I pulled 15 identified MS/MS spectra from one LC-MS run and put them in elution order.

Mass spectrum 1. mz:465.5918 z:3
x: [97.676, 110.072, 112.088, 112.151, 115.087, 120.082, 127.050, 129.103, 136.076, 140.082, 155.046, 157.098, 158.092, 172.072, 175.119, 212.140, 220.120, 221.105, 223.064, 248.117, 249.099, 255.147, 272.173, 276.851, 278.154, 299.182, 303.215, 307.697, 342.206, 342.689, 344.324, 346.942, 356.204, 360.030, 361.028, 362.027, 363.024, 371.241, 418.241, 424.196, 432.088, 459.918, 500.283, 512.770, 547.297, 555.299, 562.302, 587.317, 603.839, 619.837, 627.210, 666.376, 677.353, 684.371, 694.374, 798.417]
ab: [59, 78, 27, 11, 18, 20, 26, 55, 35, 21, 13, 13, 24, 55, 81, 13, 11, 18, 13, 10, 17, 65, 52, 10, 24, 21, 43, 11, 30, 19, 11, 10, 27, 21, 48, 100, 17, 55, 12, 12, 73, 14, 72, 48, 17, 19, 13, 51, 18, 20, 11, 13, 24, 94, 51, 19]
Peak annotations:
y6	684.371
y1	175.119
y4	500.283
y2-17	255.147
b2	172.072
y3	371.241
y2	272.173
y5	587.317
b6-17	694.374
b9(2+)	512.770
b6(2+)	356.204
immonium R-17	112.088
y1-17	158.092
b5(2+)	299.182
y7	798.417
y6(2+)	342.689
y10-17(2+)	603.839
y9-17(2+)	547.297
precursor-17(3+)	459.918
b2-17	155.046
b10(2+)	562.302
Peptide matches: {"GNLRRNPSEVPR": "99%"}
PTMs: none; Explained intensity: 47%; Source protein: Uncharacterized protein (LtaPh_3637500, A0A640KV49)

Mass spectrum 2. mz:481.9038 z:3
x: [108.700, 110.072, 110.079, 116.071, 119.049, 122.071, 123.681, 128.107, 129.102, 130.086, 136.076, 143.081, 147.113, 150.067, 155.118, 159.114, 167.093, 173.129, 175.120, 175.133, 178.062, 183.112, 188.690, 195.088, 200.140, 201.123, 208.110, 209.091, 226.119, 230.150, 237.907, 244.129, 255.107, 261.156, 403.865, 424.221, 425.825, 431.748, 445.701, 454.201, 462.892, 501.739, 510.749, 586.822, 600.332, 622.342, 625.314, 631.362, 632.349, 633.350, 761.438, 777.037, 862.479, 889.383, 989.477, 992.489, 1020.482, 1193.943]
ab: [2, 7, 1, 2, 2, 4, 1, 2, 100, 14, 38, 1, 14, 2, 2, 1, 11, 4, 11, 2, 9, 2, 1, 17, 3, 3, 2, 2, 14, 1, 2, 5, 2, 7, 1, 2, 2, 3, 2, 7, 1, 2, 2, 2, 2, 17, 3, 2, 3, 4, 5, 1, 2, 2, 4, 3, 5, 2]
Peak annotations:
y1-18	129.102
immonium Y	136.076
b2	195.088
y1-17	130.086
y1	147.113
a2	167.093
b8(2+)	454.201
y2	261.156
immonium H	110.072
y2-17	244.129
b9	1020.482
y10(2+)	625.314
a9	992.489
b9-18(2+)	501.739
b9(2+)	510.749
y3	424.221
b8-18	889.383
Peptide matches: {"GHDRPQESLYNK": "90%"}
PTMs: none; Explained intensity: 65%; Source protein: Chaperone protein DNAJ-like protein (LtaPh_2006000, A0A640KG03)

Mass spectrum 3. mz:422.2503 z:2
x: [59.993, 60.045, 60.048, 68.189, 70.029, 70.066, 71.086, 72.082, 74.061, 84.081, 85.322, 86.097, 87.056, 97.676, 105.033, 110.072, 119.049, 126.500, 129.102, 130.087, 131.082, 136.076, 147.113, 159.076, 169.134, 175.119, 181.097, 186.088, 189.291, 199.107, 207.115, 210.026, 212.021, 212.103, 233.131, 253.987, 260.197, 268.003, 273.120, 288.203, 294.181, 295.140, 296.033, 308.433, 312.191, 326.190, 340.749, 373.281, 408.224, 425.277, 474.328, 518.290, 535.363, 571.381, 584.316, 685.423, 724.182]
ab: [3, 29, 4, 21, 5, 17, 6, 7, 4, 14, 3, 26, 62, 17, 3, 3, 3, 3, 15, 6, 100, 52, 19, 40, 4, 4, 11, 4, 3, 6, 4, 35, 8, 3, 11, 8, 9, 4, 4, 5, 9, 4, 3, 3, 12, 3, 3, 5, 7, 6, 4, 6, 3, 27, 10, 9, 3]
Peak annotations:
a2	131.082
immonium N	87.056
b2	159.076
a1	60.045
y5	571.381
immonium L/I	86.097
y1	147.113
immonium P	70.066
y1-18	129.102
immonium K-17	84.081
internal PTI	312.191
internal PT-18	181.097
internal PTI-18	294.181
y2	260.197
y6	685.423
y1-17	130.087
internal PTIL	425.277
internal PT	199.107
y3	373.281
immonium T	74.061
internal AN	186.088
y4	474.328
b3	273.120
internal NP	212.103
Peptide matches: {"SANPTILK": "99%"}
PTMs: none; Explained intensity: 63%; Source protein: Large ribosomal subunit protein bL21m (LtaPh_1407700, A0A640KH80)

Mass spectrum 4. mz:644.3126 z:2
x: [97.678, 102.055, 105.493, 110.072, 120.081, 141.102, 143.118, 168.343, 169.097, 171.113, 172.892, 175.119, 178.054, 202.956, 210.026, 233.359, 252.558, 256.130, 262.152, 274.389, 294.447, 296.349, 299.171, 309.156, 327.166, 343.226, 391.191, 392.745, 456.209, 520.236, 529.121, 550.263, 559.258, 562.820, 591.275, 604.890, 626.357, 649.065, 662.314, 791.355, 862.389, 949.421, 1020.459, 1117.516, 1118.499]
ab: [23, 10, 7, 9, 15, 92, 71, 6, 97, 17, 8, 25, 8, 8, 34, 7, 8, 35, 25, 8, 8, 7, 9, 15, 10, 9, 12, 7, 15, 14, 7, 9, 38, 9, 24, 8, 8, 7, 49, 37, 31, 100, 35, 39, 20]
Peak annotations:
y9	949.421
internal PA	169.097
internal PA-28	141.102
a2	143.118
y6	662.314
y11	1117.516
y11(2+)	559.258
y7	791.355
internal PAS	256.130
y10	1020.459
y8	862.389
y2	262.152
y1	175.119
y5	591.275
b2	171.113
internal PASAE	456.209
y4	520.236
y3	391.191
internal PASA	327.166
immonium E	102.055
y11-18(2+)	550.263
Peptide matches: {"AVPASAEAAEESR": "99%"}
PTMs: none; Explained intensity: 76%; Source protein: tRNA pseudouridine synthase A, putative (LtaPh_3616500, A0A640KVS2)

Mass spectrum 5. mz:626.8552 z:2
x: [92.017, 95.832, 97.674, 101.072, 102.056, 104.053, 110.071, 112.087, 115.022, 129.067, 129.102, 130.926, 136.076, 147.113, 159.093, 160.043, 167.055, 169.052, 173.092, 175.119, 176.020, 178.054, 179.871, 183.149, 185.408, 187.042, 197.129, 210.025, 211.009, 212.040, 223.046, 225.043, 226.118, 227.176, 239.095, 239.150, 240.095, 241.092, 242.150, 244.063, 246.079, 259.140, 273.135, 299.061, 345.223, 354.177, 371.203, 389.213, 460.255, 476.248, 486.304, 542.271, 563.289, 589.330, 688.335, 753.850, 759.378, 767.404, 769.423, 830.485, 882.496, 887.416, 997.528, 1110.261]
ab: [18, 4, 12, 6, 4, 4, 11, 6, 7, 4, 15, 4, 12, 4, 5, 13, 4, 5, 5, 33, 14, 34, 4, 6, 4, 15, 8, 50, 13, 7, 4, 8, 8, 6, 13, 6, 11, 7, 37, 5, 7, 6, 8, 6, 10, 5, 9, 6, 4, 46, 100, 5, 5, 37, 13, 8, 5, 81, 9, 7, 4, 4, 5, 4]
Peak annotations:
y4	486.304
b7	767.404
y1	175.119
b3	371.203
y7	769.423
y2-17	259.140
immonium R-17	112.087
b2-17	239.150
b3-17	354.177
y9	997.528
y8	882.496
Peptide matches: {"VRDLPADPITR": "99%"}
PTMs: none; Explained intensity: 32%; Source protein: Ribosomal protein S8 (LtaPh_1808100, A0A640KDX6)

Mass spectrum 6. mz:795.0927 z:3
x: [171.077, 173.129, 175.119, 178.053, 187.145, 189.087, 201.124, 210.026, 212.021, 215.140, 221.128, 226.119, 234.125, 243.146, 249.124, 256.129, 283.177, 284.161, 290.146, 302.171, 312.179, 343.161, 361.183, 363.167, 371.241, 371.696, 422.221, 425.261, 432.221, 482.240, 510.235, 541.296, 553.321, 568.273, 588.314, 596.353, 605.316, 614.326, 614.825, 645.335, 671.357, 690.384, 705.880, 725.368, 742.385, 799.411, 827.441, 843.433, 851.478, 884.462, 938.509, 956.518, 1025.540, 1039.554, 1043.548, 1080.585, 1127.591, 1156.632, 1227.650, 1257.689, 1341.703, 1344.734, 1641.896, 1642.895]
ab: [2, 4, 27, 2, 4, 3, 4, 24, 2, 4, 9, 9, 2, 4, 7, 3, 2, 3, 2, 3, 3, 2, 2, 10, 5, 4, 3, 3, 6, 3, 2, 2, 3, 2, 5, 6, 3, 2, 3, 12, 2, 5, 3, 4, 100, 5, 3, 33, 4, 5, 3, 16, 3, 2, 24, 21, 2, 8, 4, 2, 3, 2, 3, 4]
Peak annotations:
y8	742.385
y9	843.433
y1	175.119
y11	1043.548
y10	956.518
y7	645.335
b3-17	226.119
y12	1156.632
b6	596.353
y4	432.221
y6	588.314
b4	371.241
b17 iso1	1642.895
internal LS-28	173.129
internal TL-28	187.145
internal LS	201.124
y8-17	725.368
b3	243.146
y8(2+)	371.696
internal TL	215.140
b9	851.478
y11-18	1025.540
internal STL	302.171
internal STL-18	284.161
internal PSA	256.129
b13(2+) iso1	614.825
b10	938.509
b17	1641.896
internal ST	189.087
y9(2+)	422.221
b13-18(2+)	605.316
internal PQPSAS	568.273
internal ST-18	171.077
y3	361.183
b13(2+)	614.326
internal PSAS	343.161
b11	1039.554
y2	290.146
y13	1257.689
Peptide matches: {"GGKKPQPSASTSTLSLTPGGVAADR": "99%"}
PTMs: none; Explained intensity: 72%; Source protein: Uncharacterized protein (LtaPh_0200400, A0A640K8F8)

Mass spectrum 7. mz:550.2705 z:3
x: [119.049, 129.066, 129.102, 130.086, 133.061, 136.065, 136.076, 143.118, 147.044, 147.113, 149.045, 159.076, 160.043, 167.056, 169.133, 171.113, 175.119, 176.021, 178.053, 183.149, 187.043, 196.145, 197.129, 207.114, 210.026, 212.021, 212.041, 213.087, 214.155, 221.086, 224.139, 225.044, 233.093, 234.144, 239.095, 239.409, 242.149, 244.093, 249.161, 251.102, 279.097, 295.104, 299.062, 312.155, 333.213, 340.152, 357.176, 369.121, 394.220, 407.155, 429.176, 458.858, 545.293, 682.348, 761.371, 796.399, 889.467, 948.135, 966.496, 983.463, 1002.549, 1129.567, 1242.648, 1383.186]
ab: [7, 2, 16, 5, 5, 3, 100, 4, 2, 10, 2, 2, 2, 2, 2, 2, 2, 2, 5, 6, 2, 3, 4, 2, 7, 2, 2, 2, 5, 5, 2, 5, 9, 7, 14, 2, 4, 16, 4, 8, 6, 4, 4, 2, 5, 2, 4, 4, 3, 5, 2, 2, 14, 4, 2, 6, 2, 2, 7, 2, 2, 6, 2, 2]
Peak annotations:
immonium Y	136.076
y1-18	129.102
internal DQ	244.093
y5	545.293
y1	147.113
a2	251.102
y2	234.144
y9	966.496
b2	279.097
y7	796.399
y10	1129.567
y3	333.213
y1-17	130.086
internal QL-28	214.155
b3	407.155
internal GI-28	143.118
y6	682.348
internal QL	242.149
internal DQL	357.176
internal PDV	312.155
internal PD	213.087
internal GI	171.113
y11	1242.648
Peptide matches: {"YDQLYGINHPDVSK": "99%"}
PTMs: none; Explained intensity: 64%; Source protein: Pentacotripeptide-repeat region of PRORP domain-containing protein (LtaPh_2904451, A0A640KL19)

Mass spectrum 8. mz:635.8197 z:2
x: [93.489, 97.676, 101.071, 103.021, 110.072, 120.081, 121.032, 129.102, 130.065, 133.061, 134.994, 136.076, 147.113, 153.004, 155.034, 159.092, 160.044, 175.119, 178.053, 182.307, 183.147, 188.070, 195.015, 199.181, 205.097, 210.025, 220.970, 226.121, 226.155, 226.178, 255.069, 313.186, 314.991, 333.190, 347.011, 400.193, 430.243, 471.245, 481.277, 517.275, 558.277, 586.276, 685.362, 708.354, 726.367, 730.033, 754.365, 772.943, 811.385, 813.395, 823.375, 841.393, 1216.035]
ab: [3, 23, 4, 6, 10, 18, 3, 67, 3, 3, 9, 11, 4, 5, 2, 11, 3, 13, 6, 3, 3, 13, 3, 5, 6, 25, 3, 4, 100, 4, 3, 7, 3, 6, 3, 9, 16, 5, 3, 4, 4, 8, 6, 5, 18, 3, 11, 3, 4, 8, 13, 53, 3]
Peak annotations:
b7	841.393
a6	726.367
y3	430.243
b7-18	823.375
b6	754.365
immonium W	159.092
b3	400.193
a7	813.395
b4	586.276
internal SPK	313.186
y6	685.362
y2	333.190
y1	205.097
internal QRW	471.245
y4	517.275
a4	558.277
immonium Q	101.071
internal PASPK	481.277
Peptide matches: {"DQRWPASPKW": "99%"}
PTMs: none; Explained intensity: 34%; Source protein: C2H2-type domain-containing protein (LtaPh_2903700, A0A640KKP7)

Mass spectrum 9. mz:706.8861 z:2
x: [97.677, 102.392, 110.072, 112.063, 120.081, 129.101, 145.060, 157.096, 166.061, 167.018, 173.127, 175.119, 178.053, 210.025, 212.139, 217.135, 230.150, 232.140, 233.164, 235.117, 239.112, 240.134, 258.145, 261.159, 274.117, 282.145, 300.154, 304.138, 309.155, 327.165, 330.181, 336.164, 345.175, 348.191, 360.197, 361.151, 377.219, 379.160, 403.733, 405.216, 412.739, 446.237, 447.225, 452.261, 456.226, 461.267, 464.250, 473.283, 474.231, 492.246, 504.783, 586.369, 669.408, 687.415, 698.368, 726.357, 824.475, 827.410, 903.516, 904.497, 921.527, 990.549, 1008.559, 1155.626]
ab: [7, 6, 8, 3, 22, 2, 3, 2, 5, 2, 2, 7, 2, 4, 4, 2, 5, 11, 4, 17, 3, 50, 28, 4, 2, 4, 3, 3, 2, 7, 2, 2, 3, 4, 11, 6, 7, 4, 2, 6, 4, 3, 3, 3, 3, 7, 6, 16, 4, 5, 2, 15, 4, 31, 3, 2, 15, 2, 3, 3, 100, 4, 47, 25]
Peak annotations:
y8	921.527
b3-18	240.134
y9	1008.559
y6	687.415
b3	258.145
y10	1155.626
immonium F	120.081
internal PH	235.117
y4	473.283
y7	824.475
y5	586.369
y2	232.140
y3	360.197
immonium H	110.072
y8(2+)	461.267
y1	175.119
a4	377.219
b4	405.216
a5	464.250
a3	230.150
b5	492.246
y7(2+)	412.739
y6-18	669.408
b5-18	474.231
internal IF-28	233.164
y9-18	990.549
internal IF	261.159
internal SIF	348.191
precursor-17(2+)	698.368
b2	145.060
y8-18(2+)	452.261
y8-17	904.497
y8-18	903.516
internal HT	239.112
b8	827.410
internal PHT	336.164
y7-18(2+)	403.733
y9(2+)	504.783
internal SIF-18	330.181
b7	726.357
Peptide matches: {"GSIFSPHTILQGR": "99%"}
PTMs: none; Explained intensity: 86%; Source protein: Uncharacterized protein (LtaPh_0302100, A0A640K950)

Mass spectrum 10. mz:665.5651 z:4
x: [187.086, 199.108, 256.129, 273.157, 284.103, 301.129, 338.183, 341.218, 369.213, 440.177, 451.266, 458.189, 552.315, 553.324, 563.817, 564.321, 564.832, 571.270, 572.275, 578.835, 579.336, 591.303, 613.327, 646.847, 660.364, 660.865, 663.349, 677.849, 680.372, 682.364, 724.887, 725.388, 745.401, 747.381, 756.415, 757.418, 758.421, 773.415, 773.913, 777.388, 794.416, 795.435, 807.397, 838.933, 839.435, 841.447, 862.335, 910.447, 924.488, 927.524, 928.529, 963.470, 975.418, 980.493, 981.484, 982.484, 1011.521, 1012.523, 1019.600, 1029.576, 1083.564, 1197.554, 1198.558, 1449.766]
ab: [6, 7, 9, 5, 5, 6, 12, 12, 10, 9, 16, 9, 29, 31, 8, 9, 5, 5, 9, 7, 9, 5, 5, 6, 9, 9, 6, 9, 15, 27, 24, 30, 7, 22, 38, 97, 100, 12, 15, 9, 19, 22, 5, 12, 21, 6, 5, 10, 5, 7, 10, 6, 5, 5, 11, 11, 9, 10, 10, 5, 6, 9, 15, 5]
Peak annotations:
a3	338.183
y11(2+)	677.849
y6	841.447
y10(2+)	613.327
b7	862.335
b8	975.418
y13(2+)	807.397
y4	591.303
Peptide matches: {"FFAHDEDLAC[Carbamidomethyl]VEGDLVHIKQC[Carbamidomethyl]R": "90%"}
PTMs: carbamidomethylation on C10 and carbamidomethylation on C21; Explained intensity: 6%
Apparently also in the isolation window: RLFSNEYASEIEGALHR, 3+, precursor 664.67. Ions: y5 553.324, y6 682.364, b6 747.381, b7 910.447, y8 924.488, b8 981.484, y9 1011.521, b10 1197.554

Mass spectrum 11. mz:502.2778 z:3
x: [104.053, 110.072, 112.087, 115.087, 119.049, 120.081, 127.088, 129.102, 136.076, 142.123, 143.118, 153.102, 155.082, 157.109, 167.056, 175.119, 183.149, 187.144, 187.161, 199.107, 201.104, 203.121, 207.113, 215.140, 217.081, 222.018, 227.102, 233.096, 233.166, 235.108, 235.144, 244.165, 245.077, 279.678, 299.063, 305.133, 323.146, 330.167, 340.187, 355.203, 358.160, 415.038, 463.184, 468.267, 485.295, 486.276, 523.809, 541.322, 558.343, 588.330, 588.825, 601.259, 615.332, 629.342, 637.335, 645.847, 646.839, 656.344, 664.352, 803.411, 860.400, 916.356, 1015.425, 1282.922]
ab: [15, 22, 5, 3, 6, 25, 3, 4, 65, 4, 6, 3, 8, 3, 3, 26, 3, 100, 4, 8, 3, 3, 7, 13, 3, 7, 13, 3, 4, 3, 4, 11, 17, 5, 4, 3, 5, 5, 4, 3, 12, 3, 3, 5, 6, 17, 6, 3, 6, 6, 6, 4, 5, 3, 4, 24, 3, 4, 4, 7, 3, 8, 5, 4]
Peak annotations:
a2	187.144
y1	175.119
immonium F	120.081
y10(2+)	645.847
b2	215.140
internal LDE	358.160
y6-17	803.411
y9(2+)	588.330
y4	558.343
y8(2+)	523.809
immonium R-17	112.087
y4(2+)	279.678
b3	330.167
y10-17(2+)	637.335
y5-17	656.344
y4-17	541.322
y1-18	157.109
Peptide matches: {"TLDEILFDVQRR": "90%"}
PTMs: none; Explained intensity: 43%; Source protein: Dnaj-like protein (LtaPh_3011400, A0A640KMY6)

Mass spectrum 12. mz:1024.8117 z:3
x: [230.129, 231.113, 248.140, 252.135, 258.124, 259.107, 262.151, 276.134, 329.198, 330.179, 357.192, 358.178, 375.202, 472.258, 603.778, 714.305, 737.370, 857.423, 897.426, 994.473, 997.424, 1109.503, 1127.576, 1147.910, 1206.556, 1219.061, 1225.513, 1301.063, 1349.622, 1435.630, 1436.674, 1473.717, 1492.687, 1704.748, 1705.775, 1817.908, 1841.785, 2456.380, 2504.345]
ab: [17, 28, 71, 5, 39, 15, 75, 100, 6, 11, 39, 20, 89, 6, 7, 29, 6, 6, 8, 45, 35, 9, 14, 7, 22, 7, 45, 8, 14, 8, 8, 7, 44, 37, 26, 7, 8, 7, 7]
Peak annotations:
b2	276.134
b3	375.202
y2	262.151
a2	248.140
y11	1225.513
y14	1492.687
b2-18	258.124
b3-18	357.192
y16	1704.748
y9	997.424
y6	714.305
b3-17	358.178
b2-17	259.107
y27(2+)	1349.622
y13	1435.630
y17	1841.785
b4	472.258
internal PPG	252.135
Peptide matches: {"QFVPPGGGASVSFHPDGPLPMPADSYSDSR": "90%"}
PTMs: none; Explained intensity: 72%; Source protein: Uncharacterized protein (LtaPh_1912651, A0A640KEC3)

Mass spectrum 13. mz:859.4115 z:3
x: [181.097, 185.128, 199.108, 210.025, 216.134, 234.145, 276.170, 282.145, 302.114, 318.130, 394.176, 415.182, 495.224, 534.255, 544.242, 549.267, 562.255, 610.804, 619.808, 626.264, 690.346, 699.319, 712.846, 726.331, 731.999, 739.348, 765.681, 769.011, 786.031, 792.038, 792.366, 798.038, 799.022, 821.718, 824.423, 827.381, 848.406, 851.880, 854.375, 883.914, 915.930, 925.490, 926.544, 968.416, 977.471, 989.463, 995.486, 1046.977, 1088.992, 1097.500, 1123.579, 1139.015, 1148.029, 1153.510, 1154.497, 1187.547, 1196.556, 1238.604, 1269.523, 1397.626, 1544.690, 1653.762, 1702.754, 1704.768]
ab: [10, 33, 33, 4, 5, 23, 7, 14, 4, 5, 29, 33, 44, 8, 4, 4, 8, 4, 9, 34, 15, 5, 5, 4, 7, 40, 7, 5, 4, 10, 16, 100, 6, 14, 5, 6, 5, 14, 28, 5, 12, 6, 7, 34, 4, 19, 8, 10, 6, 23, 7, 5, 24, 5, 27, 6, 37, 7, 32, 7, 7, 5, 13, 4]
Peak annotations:
y20(3+)	798.038
y4	495.224
y6	739.348
y20(2+)	1196.556
y5	626.264
y8	968.416
b2	185.128
internal PT	199.108
internal PTTD	415.182
y10	1269.523
y3	394.176
y7	854.375
y9	1154.497
y19(2+)	1148.029
y2	234.145
y18(2+)	1097.500
y16(2+)	989.463
internal PTTDFK	690.346
y14(2+)	851.880
y21(3+)	821.718
y14	1702.754
y15(2+)	915.930
y17(2+)	1046.977
internal PT-18	181.097
internal PTTDF	562.255
internal FK	276.170
y11	1397.626
y19(3+)	765.681
y12	1544.690
y18-17(2+)	1088.992
y20-18(2+)	1187.547
y2-18	216.134
internal TTD	318.130
y11(2+)	699.319
y19-18(2+)	1139.015
internal DW	302.114
Peptide matches: {"LAPTTDFKGTFKDWNDLMTC[Carbamidomethyl]SK": "99%"}
PTMs: carbamidomethylation on C20; Explained intensity: 81%; Source protein: Small ribosomal subunit protein mS41 (LtaPh_3306500, A0A640KQY2)

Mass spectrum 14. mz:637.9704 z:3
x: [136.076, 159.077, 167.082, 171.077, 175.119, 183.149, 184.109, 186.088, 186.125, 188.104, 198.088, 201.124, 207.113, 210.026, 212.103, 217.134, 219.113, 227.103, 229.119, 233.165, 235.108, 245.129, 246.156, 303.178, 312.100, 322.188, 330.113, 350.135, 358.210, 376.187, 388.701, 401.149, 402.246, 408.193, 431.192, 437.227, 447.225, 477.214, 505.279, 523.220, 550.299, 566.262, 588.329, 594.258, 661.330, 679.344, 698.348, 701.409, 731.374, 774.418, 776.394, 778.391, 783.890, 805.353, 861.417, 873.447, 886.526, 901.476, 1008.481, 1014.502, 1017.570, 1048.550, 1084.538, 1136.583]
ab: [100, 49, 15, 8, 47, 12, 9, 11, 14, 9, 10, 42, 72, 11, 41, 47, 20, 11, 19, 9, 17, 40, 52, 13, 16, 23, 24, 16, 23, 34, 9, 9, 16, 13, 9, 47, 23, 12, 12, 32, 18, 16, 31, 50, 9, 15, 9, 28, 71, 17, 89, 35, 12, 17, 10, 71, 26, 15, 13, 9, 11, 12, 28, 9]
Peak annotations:
immonium Y	136.076
y6	776.394
a2	207.113
y7	873.447
internal PFYDA	594.258
y1	175.119
y7(2+)	437.227
internal PFYD	523.220
y9	1084.538
y4	550.299
b2	235.108
internal YDA	350.135
y5	679.344
internal YPF	408.193
y5-18	661.330
y6(2+)	388.701
Peptide matches: {"AYPFYDAPNPPEFVER": "90%"}
PTMs: none; Explained intensity: 39%
Apparently also in the isolation window: DIFAVPEFPNK, 2+, precursor 638.83. Ions: b2 229.119, y3 358.210, b3 376.187, b4 447.225, y4 505.279, y6 731.374, y8 901.476, y9 1048.550

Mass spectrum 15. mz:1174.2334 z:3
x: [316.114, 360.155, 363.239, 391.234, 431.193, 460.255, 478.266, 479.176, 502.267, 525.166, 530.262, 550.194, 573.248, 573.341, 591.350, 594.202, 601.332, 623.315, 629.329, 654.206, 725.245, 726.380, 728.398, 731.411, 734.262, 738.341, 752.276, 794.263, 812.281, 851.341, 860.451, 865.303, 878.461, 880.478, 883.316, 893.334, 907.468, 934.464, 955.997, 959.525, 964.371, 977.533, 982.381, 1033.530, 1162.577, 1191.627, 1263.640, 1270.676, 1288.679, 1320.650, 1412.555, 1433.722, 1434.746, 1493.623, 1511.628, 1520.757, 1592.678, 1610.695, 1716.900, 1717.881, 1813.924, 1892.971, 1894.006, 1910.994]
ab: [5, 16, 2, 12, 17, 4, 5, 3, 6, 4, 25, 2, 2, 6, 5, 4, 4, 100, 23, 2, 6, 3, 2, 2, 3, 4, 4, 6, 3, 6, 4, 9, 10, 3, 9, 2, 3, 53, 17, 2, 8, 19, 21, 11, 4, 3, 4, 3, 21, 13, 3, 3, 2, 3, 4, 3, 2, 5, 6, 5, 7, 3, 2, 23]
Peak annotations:
y5	623.315
y8	934.464
internal PFDAV	530.262
internal PFDAVV	629.329
y18	1910.994
b9	982.381
internal PFDA	431.193
y18(2+)	955.997
internal PFD	360.155
y12	1320.650
internal VPPP	391.234
y9	1033.530
b8	883.316
b8-18	865.303
b9-18	964.371
y17	1813.924
y16	1716.900
b6	725.245
b7-18	794.263
internal PPPVSI	591.350
b15	1610.695
internal PPPVS	478.266
internal DEA	316.114
y11	1263.640
y6	738.341
b14	1511.628
b4	525.166
y10	1162.577
y14	1520.757
y17(2+)	907.468
b13	1412.555
internal YDEA	479.176
b14-18	1493.623
y18-18	1892.971
b7	812.281
y13	1433.722
b15-18	1592.678
b5	654.206
Peptide matches: {"MDYDEASAVPFDAVVPPPVSIGTEVPVDPSTYR": "99%"}
PTMs: none; Explained intensity: 78%; Source protein: Uncharacterized protein (LtaPh_2624200, A0A640KK23)

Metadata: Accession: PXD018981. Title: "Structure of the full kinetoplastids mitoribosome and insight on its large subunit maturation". Organisms in this study: Leishmania tarentolae and Trypanosoma cruzi cruzi. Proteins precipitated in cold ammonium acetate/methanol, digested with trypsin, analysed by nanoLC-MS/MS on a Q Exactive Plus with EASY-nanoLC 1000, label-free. The digestion used trypsin. The spectra were recorded with HCD fragmentation.